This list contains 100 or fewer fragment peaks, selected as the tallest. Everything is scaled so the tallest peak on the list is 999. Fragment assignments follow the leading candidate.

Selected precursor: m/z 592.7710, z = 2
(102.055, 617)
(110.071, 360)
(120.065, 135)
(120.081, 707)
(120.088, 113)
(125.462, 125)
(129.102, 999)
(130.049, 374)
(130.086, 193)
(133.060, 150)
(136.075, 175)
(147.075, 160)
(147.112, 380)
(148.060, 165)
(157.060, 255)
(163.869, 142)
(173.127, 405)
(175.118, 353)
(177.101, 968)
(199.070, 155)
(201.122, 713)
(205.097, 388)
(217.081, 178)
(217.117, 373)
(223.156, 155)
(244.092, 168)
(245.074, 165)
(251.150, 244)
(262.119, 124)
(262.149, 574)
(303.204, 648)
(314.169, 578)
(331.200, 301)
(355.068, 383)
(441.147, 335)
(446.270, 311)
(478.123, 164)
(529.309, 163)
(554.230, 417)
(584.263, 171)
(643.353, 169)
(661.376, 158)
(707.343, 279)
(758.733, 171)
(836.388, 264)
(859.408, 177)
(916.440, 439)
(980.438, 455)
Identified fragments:
102.055  imm E
120.081  imm F
175.118  y1
177.101  a2
205.097  b2
262.119  b3
446.270  y4
529.309  y5-CH4SO
584.263  parent-NH3++
643.353  y6-CH4SO
707.343  y6
836.388  y7
916.440  y9-CH4SO
980.438  y9
Likeliest peptide: GFGSENM[+15.9949]SAIR, 99%
PTMs: oxidation on M7 | Calculated monoisotopic mass: 1183.5292 Da | Mass error: -1.5 ppm | Explained intensity: 35% | Cleavages seen: 6 of 10 | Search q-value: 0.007 | Protein: Fumarate hydratase (GXM18_18340, A0ABX6JD79) | Protein positions: 146-156 | Organism: Blautia producta | Measured neutral mass: 1183.527 Da | Order not shown by the fragments: G1-F2, N6-M7, S8-I10

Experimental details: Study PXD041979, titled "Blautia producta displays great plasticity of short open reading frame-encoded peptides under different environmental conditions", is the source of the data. The sample originates from Blautia producta ATCC 27340 = DSM 2950. These conditions combined YCFA or BHI medium, different pH values and supplements (yeast extract, short-chain fatty acids or LPS). Full proteomes and low-molecular-weight fractions (after acidic or basic depletion of large proteins) were analysed by bottom-up proteomics, and two conditions were also analysed by top-down proteomics. Sample details: strain: DSM 2950; genome: CP039126; material: cells; time: exponential phase; medium: YCFA; extract: low-molecular-weight fraction, basic depletion (ACN/TEAB). Proteins were cut into peptides with trypsin. The technique used to fragment the peptides was HCD.